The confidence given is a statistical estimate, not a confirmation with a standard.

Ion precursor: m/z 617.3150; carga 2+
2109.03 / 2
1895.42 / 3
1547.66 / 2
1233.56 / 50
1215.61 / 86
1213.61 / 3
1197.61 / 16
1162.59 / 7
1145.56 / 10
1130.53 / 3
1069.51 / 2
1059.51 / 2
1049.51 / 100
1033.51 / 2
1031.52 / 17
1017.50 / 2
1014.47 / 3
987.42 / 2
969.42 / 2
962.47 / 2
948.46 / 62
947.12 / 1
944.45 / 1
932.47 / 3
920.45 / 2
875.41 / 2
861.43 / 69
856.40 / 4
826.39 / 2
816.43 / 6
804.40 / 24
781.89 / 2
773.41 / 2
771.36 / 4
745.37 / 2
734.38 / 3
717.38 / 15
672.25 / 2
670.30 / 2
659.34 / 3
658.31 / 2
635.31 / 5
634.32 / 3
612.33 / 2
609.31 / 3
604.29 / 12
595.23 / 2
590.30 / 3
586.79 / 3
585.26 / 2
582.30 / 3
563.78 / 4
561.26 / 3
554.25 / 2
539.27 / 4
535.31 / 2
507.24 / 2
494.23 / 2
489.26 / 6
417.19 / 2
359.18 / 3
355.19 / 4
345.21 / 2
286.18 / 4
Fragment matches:
489.26  y4
604.29  y5
717.38  y6
359.18  y6++
804.40  y7
861.43  y8
948.46  y9
1049.51  y10
1162.59  y11
745.37  b8
1145.56  y11-NH3
355.19  b4-H2O
612.33  b7-H2O
856.40  b9-H2O
1069.51  b11-H2O
Likeliest peptide: ALTSGSLDEVNK
Match confidence: high
Modified residues: none; Chemical formula: C51H88N14O21; Explained intensity: 53%; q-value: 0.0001; From protein: Hsp90 chaperone protein kinase-targeting subunit (PDIGIT_LOCUS14216, A0A9W4XRK5); Position in protein: 440-451; Species: Periconia digitata; Observed mass: 1232.615 Da

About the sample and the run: Taxon: Periconia digitata. Experimental condition: strain: Y3 (CNCM I-4278); material: mycelium. The proteins underwent trypsin digestion. Acquisition was done on timsTOF Pro.